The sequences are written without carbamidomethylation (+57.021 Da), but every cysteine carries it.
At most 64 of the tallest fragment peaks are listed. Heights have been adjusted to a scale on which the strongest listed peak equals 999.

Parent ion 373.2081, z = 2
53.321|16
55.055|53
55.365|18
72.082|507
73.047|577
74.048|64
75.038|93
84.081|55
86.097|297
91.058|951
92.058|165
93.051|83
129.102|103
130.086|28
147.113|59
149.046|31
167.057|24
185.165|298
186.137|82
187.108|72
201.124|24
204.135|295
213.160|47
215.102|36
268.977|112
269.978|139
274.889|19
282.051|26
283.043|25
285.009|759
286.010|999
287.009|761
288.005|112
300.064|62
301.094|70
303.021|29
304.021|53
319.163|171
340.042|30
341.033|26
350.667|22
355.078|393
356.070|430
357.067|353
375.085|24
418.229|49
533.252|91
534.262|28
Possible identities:
1. VLDVDGK 99%
Mods: none
Chemical formula: C32H56N8O12
Monoisotopic mass: 744.4018 Da
Mass error: -0.2 ppm
Cleavages seen: 5 of 6
Protein: Glyceraldehyde-3-phosphate dehydrogenase (gap, A0A0H2US80)
Assigned peaks: imm(V) = 72.082; imm(K-NH3) = 84.081; imm(L/I) = 86.097; y1-H2O = 129.102; y1-NH3 = 130.086; y1 = 147.113; a2 = 185.165; y2-NH3 = 187.108; y2 = 204.135; b2 = 213.160; y3 = 319.163; y4 = 418.229; y5 = 533.252

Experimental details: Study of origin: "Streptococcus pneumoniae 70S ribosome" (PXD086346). organism=Streptococcus pneumoniae TIGR4. Experimental condition: strain: TIGR4; material: purified 70S ribosome; extract: in-gel trypsin digest, three gel slices. The digest was prepared with trypsin. The mass spectrometer was Q Exactive HF.